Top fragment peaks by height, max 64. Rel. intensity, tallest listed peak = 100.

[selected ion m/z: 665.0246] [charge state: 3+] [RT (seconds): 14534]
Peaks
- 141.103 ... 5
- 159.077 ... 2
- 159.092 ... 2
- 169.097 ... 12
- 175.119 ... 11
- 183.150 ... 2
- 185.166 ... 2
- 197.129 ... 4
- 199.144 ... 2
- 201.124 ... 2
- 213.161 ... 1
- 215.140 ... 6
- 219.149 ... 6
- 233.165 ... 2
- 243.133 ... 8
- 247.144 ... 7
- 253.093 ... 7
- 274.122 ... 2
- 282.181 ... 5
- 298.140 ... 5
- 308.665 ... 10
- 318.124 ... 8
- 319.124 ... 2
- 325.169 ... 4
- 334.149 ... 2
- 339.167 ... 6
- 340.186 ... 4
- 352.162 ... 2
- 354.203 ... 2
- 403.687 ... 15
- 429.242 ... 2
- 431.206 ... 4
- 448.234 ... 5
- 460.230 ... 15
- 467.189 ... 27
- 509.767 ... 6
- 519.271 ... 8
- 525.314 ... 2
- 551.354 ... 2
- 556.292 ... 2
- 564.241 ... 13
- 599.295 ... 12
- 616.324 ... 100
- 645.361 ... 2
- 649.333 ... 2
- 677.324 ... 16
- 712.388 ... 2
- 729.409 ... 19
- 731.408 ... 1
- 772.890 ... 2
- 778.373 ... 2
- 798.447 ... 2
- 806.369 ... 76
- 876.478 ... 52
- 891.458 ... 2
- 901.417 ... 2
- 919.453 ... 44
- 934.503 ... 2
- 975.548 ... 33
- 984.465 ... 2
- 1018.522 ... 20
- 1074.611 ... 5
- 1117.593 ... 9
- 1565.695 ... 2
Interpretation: HDVDPIELVVFLPALC[Carbamidomethyl]R
Chance of being right: 99%
Modifications: carbamidomethylation on C16; Elemental formula: C91H145N23O25S; Error: +0.9 ppm; Source protein: Large ribosomal subunit protein eL8 (RPL7A, P62424)
What each peak is:
ion	m/z
internal PA-28	141.103
internal PA	169.097
y1	175.119
internal LV-28	185.166
internal VV	199.144
internal LV	213.161
internal IE-28	215.140
internal VF-28	219.149
internal IE	243.133
internal VF	247.144
b2	253.093
internal LC[Carbamidomethyl]	274.122
internal LPA	282.181
y5^2	308.665
y2-17	318.124
b3-18	334.149
b6^2	339.167
internal PIE	340.186
b3	352.162
b7^2	403.687
y3-17	431.206
y3	448.234
b8^2	460.230
b4	467.189
b9^2	509.767
y4	519.271
b5	564.241
y5-17	599.295
y5	616.324
a6	649.333
b6	677.324
y6-17	712.388
y6	729.409
a7	778.373
b7	806.369
y7	876.478
a8	891.458
b8	919.453
y8	975.548
b9	1018.522
y9	1074.611
b10	1117.593

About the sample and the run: Sample: Homo sapiens. Conditions of this sample: material: colon mucosa biopsy (sigmoid); clinical group: ulcerative colitis (non-inflamed tissue); method: nanoLC C18, Q Exactive Plus, positive DDA, label-free. Acquired with HCD fragmentation.